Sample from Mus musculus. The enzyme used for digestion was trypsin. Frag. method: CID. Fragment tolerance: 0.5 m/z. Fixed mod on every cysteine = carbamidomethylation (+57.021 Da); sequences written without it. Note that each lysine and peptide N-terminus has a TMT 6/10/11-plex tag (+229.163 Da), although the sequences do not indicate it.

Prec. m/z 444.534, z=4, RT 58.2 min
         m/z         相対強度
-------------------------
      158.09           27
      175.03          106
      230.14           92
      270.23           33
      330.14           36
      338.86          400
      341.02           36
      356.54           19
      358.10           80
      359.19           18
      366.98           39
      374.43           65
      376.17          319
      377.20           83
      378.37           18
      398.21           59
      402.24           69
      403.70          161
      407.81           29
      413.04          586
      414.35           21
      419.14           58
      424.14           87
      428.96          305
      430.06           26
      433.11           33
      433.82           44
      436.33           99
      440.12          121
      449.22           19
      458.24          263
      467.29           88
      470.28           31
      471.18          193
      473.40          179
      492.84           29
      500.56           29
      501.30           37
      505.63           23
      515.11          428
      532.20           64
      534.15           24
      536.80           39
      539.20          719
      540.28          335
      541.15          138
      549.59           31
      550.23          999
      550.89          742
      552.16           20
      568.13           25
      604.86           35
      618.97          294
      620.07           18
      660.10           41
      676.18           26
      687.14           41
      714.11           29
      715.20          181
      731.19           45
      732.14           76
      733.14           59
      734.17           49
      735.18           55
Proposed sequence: KLNTLAHYK
P(correct): 0.98
Also possible: none
Mods: only the fixed ones
Chemical formula: C74[13C]12H142N17[15N]3O19
Theoretical neutral mass: 1774.1074 Da
Intensity explained: 55%
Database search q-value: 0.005
Protein: Plexin-D1 (Plxnd1, Q3UH93)
Order taken from the database: K1-T4
Peak assignments: 376.17 [y1], 539.20 [y2], 338.86 [y3^2], 374.43 [y4^2], 458.24 [b4^2], 515.11 [b5^2], 550.23 [b6^2], 618.97 [b7^2], 413.04 [b7^3], 467.29 [b8^3], 440.12 [precursor-H2O^4], 377.20 [y1+i], 540.28 [y2+i]